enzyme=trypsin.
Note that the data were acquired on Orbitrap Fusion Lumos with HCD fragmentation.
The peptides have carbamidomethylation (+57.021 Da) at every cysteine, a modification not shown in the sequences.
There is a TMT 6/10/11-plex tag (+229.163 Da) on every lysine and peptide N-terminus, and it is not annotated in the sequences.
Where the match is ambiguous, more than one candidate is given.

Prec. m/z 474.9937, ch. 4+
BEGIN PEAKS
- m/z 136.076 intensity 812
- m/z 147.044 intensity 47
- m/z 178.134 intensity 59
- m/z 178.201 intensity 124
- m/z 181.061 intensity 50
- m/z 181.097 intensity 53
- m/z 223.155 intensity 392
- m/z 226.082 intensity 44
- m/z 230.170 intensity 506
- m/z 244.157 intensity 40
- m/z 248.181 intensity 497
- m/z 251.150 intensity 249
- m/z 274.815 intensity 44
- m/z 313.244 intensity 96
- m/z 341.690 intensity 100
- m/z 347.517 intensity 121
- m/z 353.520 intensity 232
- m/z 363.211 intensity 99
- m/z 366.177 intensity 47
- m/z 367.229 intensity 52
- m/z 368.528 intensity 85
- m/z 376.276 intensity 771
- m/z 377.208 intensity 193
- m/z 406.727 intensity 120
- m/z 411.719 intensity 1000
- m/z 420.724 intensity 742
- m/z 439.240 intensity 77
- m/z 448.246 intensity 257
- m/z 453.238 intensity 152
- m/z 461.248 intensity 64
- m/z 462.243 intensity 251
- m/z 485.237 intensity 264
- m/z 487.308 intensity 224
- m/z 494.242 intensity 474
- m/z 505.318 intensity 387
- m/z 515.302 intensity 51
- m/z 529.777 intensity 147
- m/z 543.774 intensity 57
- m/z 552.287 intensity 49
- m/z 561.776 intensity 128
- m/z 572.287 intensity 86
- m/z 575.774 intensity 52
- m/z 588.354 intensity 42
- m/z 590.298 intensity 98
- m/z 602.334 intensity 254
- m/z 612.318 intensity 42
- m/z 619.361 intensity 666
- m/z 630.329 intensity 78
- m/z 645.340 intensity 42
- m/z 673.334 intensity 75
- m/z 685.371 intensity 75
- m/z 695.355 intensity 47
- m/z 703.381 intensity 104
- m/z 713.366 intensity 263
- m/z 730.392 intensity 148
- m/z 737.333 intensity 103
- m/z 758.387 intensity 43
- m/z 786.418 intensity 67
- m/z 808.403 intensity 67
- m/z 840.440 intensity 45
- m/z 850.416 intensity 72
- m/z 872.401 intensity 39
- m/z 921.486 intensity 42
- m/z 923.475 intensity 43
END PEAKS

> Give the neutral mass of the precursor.
The value is 1895.946 Da, the product of (m/z − 1.00728) and 4.

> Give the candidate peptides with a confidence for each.
HIDSASM[Oxidation]YQNEK (very high)

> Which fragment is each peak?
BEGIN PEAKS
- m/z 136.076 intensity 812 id imm Y
- m/z 147.044 intensity 47 id unassigned
- m/z 178.134 intensity 59 id unassigned
- m/z 178.201 intensity 124 id unassigned
- m/z 181.061 intensity 50 id unassigned
- m/z 181.097 intensity 53 id unassigned
- m/z 223.155 intensity 392 id unassigned
- m/z 226.082 intensity 44 id unassigned
- m/z 230.170 intensity 506 id cleaved tag
- m/z 244.157 intensity 40 id y2-H2O(2+)
- m/z 248.181 intensity 497 id unassigned
- m/z 251.150 intensity 249 id unassigned
- m/z 274.815 intensity 44 id unassigned
- m/z 313.244 intensity 96 id unassigned
- m/z 341.690 intensity 100 id b4(2+)
- m/z 347.517 intensity 121 id unassigned
- m/z 353.520 intensity 232 id unassigned
- m/z 363.211 intensity 99 id unassigned
- m/z 366.177 intensity 47 id unassigned
- m/z 367.229 intensity 52 id b1
- m/z 368.528 intensity 85 id unassigned
- m/z 376.276 intensity 771 id y1
- m/z 377.208 intensity 193 id b5(2+)
- m/z 406.727 intensity 120 id unassigned
- m/z 411.719 intensity 1000 id b6-H2O(2+)
- m/z 420.724 intensity 742 id b6(2+)
- m/z 439.240 intensity 77 id unassigned
- m/z 448.246 intensity 257 id unassigned
- m/z 453.238 intensity 152 id unassigned
- m/z 461.248 intensity 64 id unassigned
- m/z 462.243 intensity 251 id unassigned
- m/z 485.237 intensity 264 id b7-H2O(2+)
- m/z 487.308 intensity 224 id y2-H2O
- m/z 494.242 intensity 474 id b7(2+)
- m/z 505.318 intensity 387 id y2
- m/z 515.302 intensity 51 id unassigned
- m/z 529.777 intensity 147 id unassigned
- m/z 543.774 intensity 57 id unassigned
- m/z 552.287 intensity 49 id unassigned
- m/z 561.776 intensity 128 id unassigned
- m/z 572.287 intensity 86 id unassigned
- m/z 575.774 intensity 52 id b8(2+)
- m/z 588.354 intensity 42 id unassigned
- m/z 590.298 intensity 98 id unassigned
- m/z 602.334 intensity 254 id y3-NH3
- m/z 612.318 intensity 42 id unassigned
- m/z 619.361 intensity 666 id y3
- m/z 630.329 intensity 78 id unassigned
- m/z 645.340 intensity 42 id unassigned
- m/z 673.334 intensity 75 id unassigned
- m/z 685.371 intensity 75 id unassigned
- m/z 695.355 intensity 47 id unassigned
- m/z 703.381 intensity 104 id unassigned
- m/z 713.366 intensity 263 id unassigned
- m/z 730.392 intensity 148 id y4-NH3
- m/z 737.333 intensity 103 id unassigned
- m/z 758.387 intensity 43 id unassigned
- m/z 786.418 intensity 67 id unassigned
- m/z 808.403 intensity 67 id unassigned
- m/z 840.440 intensity 45 id b6
- m/z 850.416 intensity 72 id unassigned
- m/z 872.401 intensity 39 id unassigned
- m/z 921.486 intensity 42 id unassigned
- m/z 923.475 intensity 43 id b7-CH4SO
END PEAKS

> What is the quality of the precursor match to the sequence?
That is an error of +0.2 ppm, since the calculated m/z is 474.9936.

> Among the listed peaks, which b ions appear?
b1, b4, b5, b6, b7 and b8.